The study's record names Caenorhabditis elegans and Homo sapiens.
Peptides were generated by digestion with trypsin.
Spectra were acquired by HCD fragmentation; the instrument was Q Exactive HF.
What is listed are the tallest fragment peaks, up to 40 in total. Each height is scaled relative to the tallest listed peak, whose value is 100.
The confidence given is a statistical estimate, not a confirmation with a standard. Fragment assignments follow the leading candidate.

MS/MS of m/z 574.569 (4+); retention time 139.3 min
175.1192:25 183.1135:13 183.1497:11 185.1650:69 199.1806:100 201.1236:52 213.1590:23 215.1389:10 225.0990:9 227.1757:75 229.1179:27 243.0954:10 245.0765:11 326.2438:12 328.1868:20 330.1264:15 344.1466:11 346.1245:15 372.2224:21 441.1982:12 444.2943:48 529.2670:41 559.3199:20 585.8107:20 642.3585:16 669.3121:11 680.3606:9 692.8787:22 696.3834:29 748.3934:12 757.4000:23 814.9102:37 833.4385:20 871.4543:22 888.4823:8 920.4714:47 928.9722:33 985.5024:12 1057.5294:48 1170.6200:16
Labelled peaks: 175.1192 y1 | 185.1650 LV-CO internal | 199.1806 a2 | 201.1236 LD-CO internal | 213.1590 LV internal | 215.1389 TL internal | 225.0990 HS internal | 227.1757 b2 | 229.1179 LD internal | 245.0765 DE internal | 326.2438 b3 | 328.1868 VLD internal | 344.1466 DLD internal | 346.1245 DET internal | 444.2943 y4 | 529.2670 y9++ | 559.3199 y5 | 585.8107 y10++ | 642.3585 y11++ | 692.8787 y12++ | 696.3834 y6 | 748.3934 y13-H2O++ | 757.4000 y13++ | 814.9102 y14++ | 833.4385 y7 | 871.4543 y15++ | 920.4714 y8 | 928.9722 y16++ | 985.5024 y17++ | 1057.5294 y9 | 1170.6200 y10
Potential peptides: {"ILVLDLDETLIHSHHDGVLR": "near certain, 99%"}
Modifications: none
Monoisotopic mass: 2294.2383 Da
Measured neutral mass: 2294.247 Da
Order not shown by the fragments: G17-L19